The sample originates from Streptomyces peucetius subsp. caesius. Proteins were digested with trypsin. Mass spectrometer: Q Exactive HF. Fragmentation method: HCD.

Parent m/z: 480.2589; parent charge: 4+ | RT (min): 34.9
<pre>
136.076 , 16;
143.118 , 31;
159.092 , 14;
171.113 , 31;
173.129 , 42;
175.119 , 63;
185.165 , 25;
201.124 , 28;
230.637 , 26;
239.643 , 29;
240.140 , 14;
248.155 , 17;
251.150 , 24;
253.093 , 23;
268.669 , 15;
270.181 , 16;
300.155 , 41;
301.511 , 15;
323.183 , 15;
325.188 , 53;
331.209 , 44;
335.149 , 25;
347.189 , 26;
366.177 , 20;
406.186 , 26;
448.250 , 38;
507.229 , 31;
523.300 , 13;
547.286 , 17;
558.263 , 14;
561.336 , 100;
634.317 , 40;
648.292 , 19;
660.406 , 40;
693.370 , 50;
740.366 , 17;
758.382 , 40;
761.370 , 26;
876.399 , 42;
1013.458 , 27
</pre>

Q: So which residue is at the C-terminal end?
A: Arginine, R.

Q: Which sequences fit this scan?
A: KGHTVVAVLHDLNQAC(cam)R
Match confidence: near certain
Competing matches: n/a

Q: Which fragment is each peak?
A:
mz,ion
175.119,y1
270.181,int(VVA)
323.183,b3
335.149,y2
366.177,int(LHD)
406.186,y3
507.229,y8^2+
523.300,b5
648.292,y5
761.370,y6
876.399,y7
1013.458,y8